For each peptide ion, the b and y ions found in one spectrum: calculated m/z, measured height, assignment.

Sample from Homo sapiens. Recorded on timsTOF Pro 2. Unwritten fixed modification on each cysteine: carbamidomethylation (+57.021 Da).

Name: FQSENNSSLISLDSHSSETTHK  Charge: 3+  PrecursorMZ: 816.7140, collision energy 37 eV
276.134,"71" [b2]
486.267,"100" [y4]
821.408,"65" [y15++]
978.966,"64" [y18++]
1013.465,"8" [y9]
1087.004,"87" [y20++]
1128.492,"29" [y10]
1328.608,"32" [y12]

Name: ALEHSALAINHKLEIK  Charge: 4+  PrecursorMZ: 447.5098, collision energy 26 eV
260.197,"33" [y2]
441.264,"75" [y7++]
497.806,"75" [y8++]
502.324,"68" [y4]
533.324,"100" [y9++]
538.262,"43" [b5]
609.299,"75" [b6]
625.385,"71" [y11++]
668.901,"69" [y12++]
722.383,"20" [b7]
737.430,"57" [y13++]
793.420,"36" [b8]
881.520,"34" [y7]
1065.641,"35" [y9]

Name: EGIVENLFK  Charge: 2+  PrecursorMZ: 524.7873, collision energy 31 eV
294.181,"51" [y2]
521.308,"38" [y4]
650.351,"100" [y5]
749.419,"48" [y6]
862.503,"24" [y7]
919.525,"41" [y8]

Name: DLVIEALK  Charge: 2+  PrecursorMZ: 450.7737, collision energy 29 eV
260.197,"22" [y2]
331.234,"49" [y3]
460.277,"54" [y4]
573.361,"49" [y5]
672.429,"100" [y6]
785.513,"12" [y7]

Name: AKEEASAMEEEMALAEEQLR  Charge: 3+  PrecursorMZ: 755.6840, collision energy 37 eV
288.203,"48" [y2]
416.262,"30" [y3]
458.225,"70" [b4]
529.262,"42" [b5]
538.732,"100" [b10++]
545.304,"62" [y4]
603.253,"38" [b11++]
659.819,"76" [y11++]
674.347,"68" [y5]
687.331,"41" [b7]
745.384,"41" [y6]
858.468,"40" [y7]
929.505,"52" [y8]
947.414,"41" [b9]
1060.546,"56" [y9]
1076.456,"51" [b10]
1205.499,"31" [b11]
1407.577,"30" [b13]